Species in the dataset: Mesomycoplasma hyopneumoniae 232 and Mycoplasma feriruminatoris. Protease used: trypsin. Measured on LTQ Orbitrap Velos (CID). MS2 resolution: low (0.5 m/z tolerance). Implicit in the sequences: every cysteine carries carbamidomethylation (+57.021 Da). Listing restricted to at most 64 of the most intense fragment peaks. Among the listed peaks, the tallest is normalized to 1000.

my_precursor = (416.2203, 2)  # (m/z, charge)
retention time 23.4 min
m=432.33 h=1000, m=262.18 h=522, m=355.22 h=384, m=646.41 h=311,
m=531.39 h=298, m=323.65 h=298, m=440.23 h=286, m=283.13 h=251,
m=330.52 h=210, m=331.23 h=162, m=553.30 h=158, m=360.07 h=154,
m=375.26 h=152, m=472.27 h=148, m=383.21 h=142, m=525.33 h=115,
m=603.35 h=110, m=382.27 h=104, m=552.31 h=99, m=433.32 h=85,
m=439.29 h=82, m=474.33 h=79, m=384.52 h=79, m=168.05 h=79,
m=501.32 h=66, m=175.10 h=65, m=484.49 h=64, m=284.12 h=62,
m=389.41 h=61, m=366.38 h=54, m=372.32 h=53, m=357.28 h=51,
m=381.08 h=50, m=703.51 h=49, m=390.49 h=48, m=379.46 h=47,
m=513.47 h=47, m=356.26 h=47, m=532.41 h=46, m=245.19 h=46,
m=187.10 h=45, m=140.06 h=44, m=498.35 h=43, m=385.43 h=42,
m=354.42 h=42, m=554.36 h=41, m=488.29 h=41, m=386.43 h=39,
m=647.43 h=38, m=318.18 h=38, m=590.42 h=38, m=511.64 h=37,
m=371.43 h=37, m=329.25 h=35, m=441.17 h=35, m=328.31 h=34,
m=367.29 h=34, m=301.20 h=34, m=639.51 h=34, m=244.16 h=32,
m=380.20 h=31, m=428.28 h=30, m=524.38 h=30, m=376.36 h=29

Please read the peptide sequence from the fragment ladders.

Precursor (2+) at m/z 416.2203: neutral mass 830.426 Da.

For the y series, read from the C-terminus and start from water plus a proton (19.018):
y1 175.10: +156.08 = R
y2 262.18: +87.08 = S
y3 375.26: +113.08 = L/I
y4 432.33: +57.07 = G
y5 531.39: +99.06 = V
y6 646.41: +115.02 = D
y7 703.51: +57.10 = G
Gap between the last y ion and the whole peptide (MH+): 127.92 = K/Q

The peptide in the match is QGDVGISR, at 830.425 Da by calculation. The masses do not tell L from I or K from Q, so that choice is not read from the ladders.

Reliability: 99%
Peak annotations:
b2-H2O	168.05
y1	175.10
y2-H2O	244.16
y2-NH3	245.19
y2	262.18
b3-H2O	283.13
b3	301.20
y6^2	323.65
y3-H2O	357.28
y3	375.26
y3 13C	376.36
b4-H2O	382.27
b4-NH3	383.21
y4	432.33
y4 13C	433.32
b5-H2O	439.29
b5-NH3	440.23
b5-NH3 13C	441.17
y5	531.39
y5 13C	532.41
b6-H2O	552.31
b6-NH3	553.30
b6-NH3 13C	554.36
y6	646.41
y6 13C	647.43
y7	703.51